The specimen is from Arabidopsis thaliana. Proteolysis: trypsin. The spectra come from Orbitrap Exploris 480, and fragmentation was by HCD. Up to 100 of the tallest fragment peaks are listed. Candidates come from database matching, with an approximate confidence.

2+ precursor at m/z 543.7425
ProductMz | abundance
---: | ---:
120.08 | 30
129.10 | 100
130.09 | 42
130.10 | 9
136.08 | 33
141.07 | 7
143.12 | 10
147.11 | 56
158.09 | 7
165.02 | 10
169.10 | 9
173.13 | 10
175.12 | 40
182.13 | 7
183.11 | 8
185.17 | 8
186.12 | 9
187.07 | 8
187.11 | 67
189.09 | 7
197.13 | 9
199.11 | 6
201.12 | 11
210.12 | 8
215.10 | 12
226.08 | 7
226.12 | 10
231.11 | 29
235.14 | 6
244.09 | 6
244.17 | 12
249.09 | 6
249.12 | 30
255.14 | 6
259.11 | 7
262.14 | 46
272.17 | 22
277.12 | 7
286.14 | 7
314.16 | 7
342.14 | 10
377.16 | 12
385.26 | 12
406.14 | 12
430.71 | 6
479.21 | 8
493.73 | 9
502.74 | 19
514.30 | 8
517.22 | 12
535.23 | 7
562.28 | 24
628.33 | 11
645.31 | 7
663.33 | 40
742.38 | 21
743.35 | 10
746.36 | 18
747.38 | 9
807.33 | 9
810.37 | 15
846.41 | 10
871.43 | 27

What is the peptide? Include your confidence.
EFM(+15.99)TGKDDK
Confidence in the match: 99%

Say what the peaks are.
- immonium F, 120.08
- y1-H2O, 129.10
- y1-NH3, 130.09
- y1, 147.11
- a2, 249.12
- b2-H2O, 259.11
- y2, 262.14
- b2, 277.12
- y3, 377.16
- b3-H2O, 406.14
- y8 2+, 479.21
- precursor-NH3 2+, 535.23
- y5, 562.28
- y6-H2O, 645.31
- y6, 663.33
- y7-CH4SO, 746.36
- b7-H2O, 807.33
- y7, 810.37